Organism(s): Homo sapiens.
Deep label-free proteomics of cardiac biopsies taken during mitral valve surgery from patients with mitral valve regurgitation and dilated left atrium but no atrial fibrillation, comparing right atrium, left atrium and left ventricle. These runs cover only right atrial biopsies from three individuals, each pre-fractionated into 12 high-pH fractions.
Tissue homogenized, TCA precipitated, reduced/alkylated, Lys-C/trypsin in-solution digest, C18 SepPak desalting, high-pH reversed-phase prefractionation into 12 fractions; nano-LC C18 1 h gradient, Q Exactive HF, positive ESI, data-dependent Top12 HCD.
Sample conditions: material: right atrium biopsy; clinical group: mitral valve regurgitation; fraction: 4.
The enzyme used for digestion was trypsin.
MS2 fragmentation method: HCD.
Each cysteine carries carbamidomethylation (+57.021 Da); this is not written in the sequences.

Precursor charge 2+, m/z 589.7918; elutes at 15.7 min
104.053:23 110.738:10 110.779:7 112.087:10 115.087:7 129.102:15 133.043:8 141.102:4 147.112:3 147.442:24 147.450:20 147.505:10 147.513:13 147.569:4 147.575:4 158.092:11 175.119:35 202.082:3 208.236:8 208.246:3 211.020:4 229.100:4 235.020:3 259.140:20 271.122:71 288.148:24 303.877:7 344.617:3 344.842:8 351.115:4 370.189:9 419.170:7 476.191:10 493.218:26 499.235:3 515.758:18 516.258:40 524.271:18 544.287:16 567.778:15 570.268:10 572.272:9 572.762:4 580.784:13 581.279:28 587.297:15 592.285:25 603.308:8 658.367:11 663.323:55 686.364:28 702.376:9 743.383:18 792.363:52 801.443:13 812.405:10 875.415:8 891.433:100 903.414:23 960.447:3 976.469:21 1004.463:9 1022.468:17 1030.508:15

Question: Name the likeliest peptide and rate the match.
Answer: MRVEAVGCTR
ID confidence: very high, 99%
Also possible: nothing close

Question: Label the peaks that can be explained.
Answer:
  891.433 y8
  271.122 b2-NH3
  663.323 y6
  792.363 y7
  516.258 b4
  175.119 y1
  581.279 precursor-NH3++
  686.364 b6
  493.218 y4
  592.285 y5
  288.148 b2
  903.414 b8
  104.053 M immonium
  976.469 a9
  259.140 y2-NH3
  515.758 y9-NH3++
  743.383 b7
  524.271 y9++
  587.297 b5
  1030.508 y9-NH3
  580.784 precursor-H2O++
  158.092 y1-NH3
  658.367 a6
  476.191 y4-NH3
  112.087 R-NH3 immonium
  570.268 b5-NH3
  1004.463 b9
  370.189 b3-NH3
  133.043 C(cam) immonium
  875.415 a8
  419.170 y3-NH3
  499.235 b4-NH3

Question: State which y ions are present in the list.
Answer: y1, y4, y5, y6, y7, y8 and y9.

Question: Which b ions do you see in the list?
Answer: b2, b4, b5, b6, b7, b8 and b9.